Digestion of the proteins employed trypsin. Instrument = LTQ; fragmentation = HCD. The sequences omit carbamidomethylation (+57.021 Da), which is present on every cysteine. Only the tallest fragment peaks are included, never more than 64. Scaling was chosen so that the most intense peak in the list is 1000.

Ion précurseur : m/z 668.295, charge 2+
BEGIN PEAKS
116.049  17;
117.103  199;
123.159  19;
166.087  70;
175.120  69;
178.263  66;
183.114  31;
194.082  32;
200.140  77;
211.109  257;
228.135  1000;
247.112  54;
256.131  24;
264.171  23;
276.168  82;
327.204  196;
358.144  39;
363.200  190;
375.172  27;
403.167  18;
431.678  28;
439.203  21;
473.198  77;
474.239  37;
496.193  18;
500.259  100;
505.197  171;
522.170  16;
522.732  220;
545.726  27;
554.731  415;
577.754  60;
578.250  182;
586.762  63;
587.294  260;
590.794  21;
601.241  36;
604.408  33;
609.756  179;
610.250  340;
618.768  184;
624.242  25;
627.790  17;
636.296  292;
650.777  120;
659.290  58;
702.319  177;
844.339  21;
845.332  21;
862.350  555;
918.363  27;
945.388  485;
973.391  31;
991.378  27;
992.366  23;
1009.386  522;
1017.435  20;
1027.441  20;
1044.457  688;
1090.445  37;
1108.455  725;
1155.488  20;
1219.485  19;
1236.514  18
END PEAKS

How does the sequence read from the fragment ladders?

The precursor has m/z 668.295 and charge 2+, which gives a neutral mass of 1334.575 Da.

With water plus a proton (19.018) as the starting point, the y ladder from the C-terminus reads:
y1 175.120: +156.102 = R
y2 276.168: +101.048 = T
y3 363.200: +87.032 = S
y4 500.259: +137.059 = H
y5 587.294: +87.035 = S
y6 702.319: +115.025 = D
y7 862.350: +160.031 = C(+57.02)
y8 1009.386: +147.036 = M(+15.99)
y9 1108.455: +99.069 = V
y10 1236.514: +128.059 = Q
What is left from the last y ion to MH+: 99.07 = V

Beginning at a proton (1.007), read the b ions from the N-terminus:
b2 228.135: +227.128 = a gap that fits A + R, or L/I + N, or Q + V (order open)
b3 327.204: +99.069 = V
b4 474.239: +147.035 = M(+15.99)
b 973.391: +499.152 = unidentified residues
What is left from the last b ion to MH+ less water: 344.18 = unidentified residues

The matching sequence is VQVM[Oxidation]CDSHSTR, which has a calculated mass of 1334.571 Da.

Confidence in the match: 99%
Identified fragments: [(228.135, "b2"), (1108.455, "y9"), (1044.457, "y9-64"), (862.350, "y7"), (1009.386, "y8"), (945.388, "y8-64"), (554.731, "y9^2+"), (610.250, "y10-17^2+"), (636.296, "p-64^2+"), (587.294, "y5"), (211.109, "b2-17"), (522.732, "y9-64^2+"), (327.204, "b3"), (363.200, "y3"), (609.756, "y10-18^2+"), (702.319, "y6"), (505.197, "y8^2+"), (500.259, "y4"), (276.168, "y2"), (200.140, "a2"), (473.198, "y8-64^2+"), (175.120, "y1"), (659.290, "p-18^2+"), (247.112, "int. VM[Oxidation]"), (474.239, "b4"), (1090.445, "y9-18"), (973.391, "b8"), (431.678, "y7^2+"), (991.378, "y8-18"), (375.172, "int. QVM[Oxidation]"), (545.726, "y9-18^2+"), (992.366, "y8-17"), (845.332, "y7-17"), (844.339, "y7-18"), (1219.485, "y10-17"), (496.193, "y8-18^2+"), (1236.514, "y10"), (522.170, "int. VM[Oxidation]CD")]